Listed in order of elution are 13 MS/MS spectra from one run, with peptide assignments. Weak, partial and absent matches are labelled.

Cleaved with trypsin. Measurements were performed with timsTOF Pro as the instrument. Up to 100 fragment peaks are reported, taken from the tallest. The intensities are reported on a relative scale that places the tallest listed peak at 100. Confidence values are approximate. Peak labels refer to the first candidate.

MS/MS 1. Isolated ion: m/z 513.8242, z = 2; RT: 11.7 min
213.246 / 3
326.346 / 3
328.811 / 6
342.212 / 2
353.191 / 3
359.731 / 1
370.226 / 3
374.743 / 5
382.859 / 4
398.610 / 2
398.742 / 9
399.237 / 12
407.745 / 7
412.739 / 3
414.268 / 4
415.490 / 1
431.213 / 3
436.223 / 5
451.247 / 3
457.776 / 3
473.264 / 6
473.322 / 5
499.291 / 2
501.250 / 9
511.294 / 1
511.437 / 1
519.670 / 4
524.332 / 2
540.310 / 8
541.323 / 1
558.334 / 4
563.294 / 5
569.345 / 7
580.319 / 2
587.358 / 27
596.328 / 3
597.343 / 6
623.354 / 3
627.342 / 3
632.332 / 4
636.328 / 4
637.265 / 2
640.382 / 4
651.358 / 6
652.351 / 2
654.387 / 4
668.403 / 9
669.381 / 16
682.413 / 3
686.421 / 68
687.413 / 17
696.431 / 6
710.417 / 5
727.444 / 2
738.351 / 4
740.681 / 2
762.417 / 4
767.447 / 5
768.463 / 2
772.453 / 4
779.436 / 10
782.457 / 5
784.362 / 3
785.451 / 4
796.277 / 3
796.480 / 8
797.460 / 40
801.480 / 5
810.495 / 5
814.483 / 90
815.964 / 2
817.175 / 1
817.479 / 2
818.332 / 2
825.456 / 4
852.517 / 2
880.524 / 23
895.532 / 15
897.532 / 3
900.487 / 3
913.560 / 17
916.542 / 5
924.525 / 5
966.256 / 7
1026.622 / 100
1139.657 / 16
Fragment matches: 399.237 [y7-NH3^2+], 407.745 [y7^2+], 473.322 [y4], 587.358 [y5], 686.421 [y6], 710.417 [b6], 797.460 [y7-NH3], 814.483 [y7], 880.524 [b8], 913.560 [y8]
Candidate peptides: {"LVQVNRVAK": 0.98}

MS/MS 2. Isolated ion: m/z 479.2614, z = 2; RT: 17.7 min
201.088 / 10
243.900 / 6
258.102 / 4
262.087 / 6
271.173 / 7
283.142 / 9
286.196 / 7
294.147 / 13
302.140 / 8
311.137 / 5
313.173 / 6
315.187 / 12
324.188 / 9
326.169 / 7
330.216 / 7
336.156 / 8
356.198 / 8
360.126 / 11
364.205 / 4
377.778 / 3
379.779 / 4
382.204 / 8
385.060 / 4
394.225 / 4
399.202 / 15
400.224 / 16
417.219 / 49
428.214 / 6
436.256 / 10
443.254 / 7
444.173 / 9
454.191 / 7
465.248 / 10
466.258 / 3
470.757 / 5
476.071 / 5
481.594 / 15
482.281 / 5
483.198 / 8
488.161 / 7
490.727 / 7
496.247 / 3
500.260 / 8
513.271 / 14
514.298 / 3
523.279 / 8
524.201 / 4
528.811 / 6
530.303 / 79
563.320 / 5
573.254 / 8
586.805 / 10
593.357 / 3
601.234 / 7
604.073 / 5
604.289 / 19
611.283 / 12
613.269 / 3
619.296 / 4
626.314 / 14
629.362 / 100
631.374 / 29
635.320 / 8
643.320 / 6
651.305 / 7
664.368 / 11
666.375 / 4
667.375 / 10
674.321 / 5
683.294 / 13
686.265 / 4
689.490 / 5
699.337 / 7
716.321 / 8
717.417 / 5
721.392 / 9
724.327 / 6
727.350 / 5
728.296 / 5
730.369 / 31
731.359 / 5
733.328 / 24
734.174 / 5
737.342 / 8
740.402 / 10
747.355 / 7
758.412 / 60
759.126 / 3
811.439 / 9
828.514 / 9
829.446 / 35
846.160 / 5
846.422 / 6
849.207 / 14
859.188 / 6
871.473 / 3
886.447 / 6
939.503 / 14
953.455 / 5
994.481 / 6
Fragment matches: 271.173 [a3], 417.219 [y4], 428.214 [b4], 513.271 [y5-NH3], 530.303 [y5], 740.402 [y7-H2O], 758.412 [y7], 811.439 [y8-H2O], 829.446 [y8]
Candidate peptides: {"QAVEINAGR": 0.30, "QAEVINAGR": 0.15}
The peaks leave doubt about the order of one residue pair.

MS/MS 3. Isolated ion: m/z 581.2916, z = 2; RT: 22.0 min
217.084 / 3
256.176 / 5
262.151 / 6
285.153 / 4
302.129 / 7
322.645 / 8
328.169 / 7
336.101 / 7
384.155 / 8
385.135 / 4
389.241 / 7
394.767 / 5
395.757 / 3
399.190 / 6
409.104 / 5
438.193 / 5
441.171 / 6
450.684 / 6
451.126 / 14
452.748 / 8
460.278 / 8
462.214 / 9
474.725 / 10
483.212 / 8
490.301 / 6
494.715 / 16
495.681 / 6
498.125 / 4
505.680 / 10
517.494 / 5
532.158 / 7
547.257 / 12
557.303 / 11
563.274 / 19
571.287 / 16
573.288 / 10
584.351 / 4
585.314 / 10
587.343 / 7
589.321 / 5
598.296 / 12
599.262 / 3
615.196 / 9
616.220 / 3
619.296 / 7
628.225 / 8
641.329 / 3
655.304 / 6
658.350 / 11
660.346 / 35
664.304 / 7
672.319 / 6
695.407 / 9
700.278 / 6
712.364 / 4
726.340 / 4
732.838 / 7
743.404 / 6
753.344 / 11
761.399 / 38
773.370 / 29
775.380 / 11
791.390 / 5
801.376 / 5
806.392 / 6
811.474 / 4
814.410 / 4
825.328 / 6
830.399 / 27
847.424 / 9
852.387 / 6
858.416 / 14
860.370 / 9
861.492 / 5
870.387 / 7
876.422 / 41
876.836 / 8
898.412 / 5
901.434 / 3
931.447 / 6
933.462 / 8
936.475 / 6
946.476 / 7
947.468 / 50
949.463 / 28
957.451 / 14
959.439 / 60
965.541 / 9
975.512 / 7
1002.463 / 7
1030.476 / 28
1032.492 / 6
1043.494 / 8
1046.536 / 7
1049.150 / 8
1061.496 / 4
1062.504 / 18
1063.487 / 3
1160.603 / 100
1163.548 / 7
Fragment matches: none
Candidate peptides: unknown

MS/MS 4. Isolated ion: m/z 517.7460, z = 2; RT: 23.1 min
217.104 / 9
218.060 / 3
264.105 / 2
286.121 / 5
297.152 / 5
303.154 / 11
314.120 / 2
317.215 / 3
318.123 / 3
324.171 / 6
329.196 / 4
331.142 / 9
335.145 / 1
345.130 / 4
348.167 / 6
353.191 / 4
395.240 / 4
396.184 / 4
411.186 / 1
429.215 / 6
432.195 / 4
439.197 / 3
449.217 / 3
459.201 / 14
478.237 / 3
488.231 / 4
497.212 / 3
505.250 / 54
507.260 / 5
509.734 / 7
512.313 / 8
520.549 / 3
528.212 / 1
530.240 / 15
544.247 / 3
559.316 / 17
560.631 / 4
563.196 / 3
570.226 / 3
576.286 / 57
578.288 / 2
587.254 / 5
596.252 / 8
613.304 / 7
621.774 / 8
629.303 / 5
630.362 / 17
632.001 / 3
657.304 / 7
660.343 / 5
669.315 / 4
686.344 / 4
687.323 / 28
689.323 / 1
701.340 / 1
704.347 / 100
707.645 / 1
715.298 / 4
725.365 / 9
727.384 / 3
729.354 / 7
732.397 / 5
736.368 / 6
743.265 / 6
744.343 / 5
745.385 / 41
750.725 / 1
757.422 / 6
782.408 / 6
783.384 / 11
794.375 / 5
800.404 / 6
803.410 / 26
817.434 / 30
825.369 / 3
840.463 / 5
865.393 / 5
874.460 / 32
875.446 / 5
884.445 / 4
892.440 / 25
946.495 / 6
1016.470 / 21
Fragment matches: none
Candidate peptides: unidentified

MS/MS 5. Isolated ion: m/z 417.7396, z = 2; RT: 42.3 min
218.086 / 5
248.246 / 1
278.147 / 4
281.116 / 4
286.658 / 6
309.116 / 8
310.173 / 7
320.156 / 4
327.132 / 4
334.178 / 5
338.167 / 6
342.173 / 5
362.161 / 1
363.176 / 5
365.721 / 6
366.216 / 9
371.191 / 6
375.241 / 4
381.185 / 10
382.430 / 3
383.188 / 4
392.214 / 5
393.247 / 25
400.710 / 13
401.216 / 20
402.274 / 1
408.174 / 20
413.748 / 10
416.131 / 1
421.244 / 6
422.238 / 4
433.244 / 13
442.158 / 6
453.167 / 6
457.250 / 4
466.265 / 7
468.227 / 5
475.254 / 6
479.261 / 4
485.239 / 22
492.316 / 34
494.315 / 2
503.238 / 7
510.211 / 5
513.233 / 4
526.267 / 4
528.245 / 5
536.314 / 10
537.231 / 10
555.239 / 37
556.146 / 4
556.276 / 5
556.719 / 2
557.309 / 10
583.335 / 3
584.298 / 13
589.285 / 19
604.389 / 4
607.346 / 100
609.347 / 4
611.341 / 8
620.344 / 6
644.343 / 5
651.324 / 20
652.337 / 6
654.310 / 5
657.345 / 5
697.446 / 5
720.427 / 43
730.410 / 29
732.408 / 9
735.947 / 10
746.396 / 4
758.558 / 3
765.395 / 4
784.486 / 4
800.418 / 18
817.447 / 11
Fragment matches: 375.241 [y3-H2O], 393.247 [y3], 475.254 [internal LDVF], 492.316 [y4], 607.346 [y5], 720.427 [y6]
Candidate peptides: {"NLDVFVK": 0.60}

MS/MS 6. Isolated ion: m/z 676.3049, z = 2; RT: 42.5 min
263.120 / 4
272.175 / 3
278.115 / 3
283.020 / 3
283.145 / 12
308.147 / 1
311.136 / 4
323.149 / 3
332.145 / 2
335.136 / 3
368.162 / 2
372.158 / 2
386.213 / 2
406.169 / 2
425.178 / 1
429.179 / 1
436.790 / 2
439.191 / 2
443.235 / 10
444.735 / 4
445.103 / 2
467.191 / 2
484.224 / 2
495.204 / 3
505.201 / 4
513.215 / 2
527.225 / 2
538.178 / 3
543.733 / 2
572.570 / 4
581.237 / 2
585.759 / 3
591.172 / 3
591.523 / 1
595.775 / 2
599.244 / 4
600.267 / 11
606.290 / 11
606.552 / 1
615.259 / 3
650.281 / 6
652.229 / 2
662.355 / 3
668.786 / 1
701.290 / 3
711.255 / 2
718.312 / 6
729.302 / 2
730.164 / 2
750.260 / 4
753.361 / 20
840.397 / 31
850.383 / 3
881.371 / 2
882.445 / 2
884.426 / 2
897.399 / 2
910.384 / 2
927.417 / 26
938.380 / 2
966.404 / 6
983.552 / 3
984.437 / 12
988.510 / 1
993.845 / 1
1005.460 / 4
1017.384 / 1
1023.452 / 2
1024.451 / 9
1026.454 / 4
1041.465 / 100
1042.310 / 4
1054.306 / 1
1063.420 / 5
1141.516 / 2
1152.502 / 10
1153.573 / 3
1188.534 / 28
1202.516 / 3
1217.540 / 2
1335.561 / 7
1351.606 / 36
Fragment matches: none
Candidate peptides: not identified

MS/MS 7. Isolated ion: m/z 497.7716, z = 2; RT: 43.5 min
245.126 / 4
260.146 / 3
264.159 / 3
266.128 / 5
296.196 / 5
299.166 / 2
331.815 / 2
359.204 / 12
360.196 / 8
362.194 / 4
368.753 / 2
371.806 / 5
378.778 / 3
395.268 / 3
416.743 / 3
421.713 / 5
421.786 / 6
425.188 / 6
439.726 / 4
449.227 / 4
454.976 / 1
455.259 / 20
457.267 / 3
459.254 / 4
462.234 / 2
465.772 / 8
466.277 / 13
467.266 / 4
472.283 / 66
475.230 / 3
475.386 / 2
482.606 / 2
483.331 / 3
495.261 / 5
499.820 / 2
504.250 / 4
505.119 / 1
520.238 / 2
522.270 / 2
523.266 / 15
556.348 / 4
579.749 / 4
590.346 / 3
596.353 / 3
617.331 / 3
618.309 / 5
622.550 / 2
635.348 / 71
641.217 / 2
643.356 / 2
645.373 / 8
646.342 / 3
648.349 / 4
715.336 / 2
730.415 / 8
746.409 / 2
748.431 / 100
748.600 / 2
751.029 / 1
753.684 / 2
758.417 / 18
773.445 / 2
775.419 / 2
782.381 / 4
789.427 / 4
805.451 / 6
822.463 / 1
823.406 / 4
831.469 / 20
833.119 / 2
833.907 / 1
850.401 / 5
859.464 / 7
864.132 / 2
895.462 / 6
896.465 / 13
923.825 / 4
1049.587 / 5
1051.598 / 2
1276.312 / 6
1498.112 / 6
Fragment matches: none
Candidate peptides: no peptide assigned

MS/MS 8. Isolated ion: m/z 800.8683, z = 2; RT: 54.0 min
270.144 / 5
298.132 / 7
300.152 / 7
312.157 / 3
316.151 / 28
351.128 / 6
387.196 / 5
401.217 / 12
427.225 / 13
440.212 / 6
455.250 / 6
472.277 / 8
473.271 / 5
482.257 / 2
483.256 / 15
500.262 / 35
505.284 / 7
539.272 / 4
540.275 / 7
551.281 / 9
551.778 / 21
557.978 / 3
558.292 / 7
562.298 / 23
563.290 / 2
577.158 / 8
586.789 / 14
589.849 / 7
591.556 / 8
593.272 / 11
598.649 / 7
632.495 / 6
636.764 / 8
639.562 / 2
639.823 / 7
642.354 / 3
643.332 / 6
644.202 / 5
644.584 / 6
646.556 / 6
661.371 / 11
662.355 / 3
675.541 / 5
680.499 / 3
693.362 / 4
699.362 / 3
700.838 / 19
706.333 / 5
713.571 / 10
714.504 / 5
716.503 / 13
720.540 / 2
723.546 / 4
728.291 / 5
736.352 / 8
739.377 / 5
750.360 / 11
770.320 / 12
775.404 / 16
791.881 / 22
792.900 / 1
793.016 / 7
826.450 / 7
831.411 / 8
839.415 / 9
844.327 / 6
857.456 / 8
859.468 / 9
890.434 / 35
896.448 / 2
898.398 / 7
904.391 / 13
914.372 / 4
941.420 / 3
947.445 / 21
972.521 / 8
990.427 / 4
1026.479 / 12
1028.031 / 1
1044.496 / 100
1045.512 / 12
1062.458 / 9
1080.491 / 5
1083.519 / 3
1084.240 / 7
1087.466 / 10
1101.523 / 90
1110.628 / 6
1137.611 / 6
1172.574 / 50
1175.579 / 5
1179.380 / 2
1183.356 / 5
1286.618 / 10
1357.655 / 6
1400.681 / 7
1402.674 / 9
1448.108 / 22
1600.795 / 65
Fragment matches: none
Candidate peptides: unassigned

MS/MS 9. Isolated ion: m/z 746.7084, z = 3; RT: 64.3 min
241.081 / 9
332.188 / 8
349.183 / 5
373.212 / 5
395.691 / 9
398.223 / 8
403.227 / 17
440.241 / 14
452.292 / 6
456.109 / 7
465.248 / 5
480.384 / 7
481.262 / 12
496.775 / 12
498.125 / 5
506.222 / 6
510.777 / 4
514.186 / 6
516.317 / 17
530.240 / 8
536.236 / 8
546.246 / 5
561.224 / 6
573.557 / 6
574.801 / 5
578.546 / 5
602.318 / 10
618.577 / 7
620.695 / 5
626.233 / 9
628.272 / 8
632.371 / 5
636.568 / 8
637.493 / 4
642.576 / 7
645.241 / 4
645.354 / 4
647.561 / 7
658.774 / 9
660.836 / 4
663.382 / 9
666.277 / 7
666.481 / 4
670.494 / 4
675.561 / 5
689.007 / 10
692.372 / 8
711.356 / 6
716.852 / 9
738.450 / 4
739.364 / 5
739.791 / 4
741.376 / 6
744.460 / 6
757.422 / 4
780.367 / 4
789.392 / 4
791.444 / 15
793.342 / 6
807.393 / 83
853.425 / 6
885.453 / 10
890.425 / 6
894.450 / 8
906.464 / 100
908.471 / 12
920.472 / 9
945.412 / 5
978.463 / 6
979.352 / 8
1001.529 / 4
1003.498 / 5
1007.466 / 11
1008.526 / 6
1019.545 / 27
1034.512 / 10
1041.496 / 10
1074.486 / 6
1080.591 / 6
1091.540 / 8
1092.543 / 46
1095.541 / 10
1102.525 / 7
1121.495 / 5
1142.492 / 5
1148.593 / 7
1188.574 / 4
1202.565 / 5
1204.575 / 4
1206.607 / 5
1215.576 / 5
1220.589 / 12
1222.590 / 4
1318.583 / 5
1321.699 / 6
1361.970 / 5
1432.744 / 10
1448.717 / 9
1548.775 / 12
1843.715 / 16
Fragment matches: none
Candidate peptides: unidentified

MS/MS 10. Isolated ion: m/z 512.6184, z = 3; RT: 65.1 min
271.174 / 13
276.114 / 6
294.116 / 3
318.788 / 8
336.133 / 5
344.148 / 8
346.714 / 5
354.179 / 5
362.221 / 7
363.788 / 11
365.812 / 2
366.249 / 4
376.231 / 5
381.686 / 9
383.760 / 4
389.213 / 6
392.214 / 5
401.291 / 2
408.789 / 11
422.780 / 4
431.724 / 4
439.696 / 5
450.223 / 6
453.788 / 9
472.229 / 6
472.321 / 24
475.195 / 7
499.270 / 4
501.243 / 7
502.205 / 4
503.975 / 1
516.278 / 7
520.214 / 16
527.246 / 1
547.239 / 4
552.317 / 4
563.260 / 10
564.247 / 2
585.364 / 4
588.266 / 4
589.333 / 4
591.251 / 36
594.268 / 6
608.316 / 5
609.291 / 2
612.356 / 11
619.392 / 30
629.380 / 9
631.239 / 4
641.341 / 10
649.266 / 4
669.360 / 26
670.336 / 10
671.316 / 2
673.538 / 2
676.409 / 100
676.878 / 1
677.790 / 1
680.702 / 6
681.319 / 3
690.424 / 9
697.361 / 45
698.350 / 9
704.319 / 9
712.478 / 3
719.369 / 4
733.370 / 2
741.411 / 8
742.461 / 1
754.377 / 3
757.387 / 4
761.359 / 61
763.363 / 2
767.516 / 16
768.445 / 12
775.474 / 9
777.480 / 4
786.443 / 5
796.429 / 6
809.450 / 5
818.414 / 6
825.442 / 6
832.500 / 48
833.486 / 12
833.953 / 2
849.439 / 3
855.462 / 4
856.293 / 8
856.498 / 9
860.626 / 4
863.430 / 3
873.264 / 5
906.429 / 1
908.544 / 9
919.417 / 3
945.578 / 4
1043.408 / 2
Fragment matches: none
Candidate peptides: unknown

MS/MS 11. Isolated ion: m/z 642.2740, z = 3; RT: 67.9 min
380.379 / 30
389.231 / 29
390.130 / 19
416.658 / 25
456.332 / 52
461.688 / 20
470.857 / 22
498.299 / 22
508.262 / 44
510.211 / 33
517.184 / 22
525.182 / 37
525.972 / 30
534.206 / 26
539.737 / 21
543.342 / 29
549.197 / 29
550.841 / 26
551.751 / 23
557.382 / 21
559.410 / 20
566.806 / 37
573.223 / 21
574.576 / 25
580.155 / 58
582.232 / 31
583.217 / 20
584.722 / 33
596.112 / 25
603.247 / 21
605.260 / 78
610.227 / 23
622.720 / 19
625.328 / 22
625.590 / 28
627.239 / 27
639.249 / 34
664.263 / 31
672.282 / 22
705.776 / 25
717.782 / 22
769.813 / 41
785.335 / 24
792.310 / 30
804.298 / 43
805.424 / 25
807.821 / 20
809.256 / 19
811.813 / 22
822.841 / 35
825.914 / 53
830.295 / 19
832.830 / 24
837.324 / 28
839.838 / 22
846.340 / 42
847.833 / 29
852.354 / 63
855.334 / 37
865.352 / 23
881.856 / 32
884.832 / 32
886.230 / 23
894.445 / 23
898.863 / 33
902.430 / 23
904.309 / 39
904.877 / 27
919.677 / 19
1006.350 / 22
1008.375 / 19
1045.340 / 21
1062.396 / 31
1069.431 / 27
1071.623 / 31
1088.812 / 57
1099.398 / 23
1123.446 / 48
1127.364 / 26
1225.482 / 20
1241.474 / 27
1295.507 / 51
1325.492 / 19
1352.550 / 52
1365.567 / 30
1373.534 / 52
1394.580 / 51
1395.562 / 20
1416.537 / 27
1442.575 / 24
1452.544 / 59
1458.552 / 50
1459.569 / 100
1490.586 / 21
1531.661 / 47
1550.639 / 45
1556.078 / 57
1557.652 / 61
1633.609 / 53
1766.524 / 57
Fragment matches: none
Candidate peptides: no confident match

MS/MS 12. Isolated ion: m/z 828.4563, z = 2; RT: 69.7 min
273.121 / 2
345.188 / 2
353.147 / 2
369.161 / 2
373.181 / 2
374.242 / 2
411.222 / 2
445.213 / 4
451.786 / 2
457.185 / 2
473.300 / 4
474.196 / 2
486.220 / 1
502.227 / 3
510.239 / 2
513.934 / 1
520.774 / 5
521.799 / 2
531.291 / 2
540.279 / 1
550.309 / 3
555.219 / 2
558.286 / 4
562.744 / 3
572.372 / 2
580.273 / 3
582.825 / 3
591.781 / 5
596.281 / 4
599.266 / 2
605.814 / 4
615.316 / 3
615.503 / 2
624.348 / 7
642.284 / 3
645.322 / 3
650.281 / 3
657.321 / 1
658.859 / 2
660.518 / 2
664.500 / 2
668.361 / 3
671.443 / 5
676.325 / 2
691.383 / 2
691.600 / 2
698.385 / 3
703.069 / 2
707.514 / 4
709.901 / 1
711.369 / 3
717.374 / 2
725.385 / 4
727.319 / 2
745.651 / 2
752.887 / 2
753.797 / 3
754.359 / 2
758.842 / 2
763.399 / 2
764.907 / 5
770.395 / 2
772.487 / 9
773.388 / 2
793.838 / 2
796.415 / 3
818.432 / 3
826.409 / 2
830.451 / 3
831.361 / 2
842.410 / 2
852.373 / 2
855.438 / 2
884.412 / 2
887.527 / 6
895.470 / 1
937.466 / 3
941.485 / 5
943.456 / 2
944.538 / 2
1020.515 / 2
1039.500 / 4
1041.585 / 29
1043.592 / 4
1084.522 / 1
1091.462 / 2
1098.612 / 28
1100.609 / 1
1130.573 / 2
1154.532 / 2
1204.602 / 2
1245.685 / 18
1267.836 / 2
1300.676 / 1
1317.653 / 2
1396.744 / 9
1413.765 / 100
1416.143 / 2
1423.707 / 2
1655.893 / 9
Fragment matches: none
Candidate peptides: no confident match

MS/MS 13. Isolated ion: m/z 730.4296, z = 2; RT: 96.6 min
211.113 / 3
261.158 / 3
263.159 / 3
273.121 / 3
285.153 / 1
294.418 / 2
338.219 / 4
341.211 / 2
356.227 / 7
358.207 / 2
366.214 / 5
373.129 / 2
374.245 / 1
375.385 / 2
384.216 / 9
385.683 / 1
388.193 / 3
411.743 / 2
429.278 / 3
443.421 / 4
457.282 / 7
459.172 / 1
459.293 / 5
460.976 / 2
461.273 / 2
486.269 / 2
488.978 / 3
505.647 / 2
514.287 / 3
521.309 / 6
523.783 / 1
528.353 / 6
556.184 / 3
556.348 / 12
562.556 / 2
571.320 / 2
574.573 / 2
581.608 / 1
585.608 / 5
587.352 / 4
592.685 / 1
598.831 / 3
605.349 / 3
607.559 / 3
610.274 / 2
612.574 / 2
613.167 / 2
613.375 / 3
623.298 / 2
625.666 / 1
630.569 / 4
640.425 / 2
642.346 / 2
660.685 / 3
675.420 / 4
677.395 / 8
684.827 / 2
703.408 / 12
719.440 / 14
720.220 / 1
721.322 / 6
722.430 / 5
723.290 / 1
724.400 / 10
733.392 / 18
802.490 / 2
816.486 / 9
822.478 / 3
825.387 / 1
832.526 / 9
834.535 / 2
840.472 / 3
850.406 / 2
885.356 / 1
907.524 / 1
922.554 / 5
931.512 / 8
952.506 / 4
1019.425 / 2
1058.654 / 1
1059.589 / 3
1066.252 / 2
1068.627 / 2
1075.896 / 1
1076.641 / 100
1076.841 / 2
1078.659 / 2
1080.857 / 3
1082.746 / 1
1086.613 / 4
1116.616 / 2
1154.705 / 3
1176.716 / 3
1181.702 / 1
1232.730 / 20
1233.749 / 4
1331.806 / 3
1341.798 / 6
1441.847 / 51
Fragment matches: none
Candidate peptides: not identified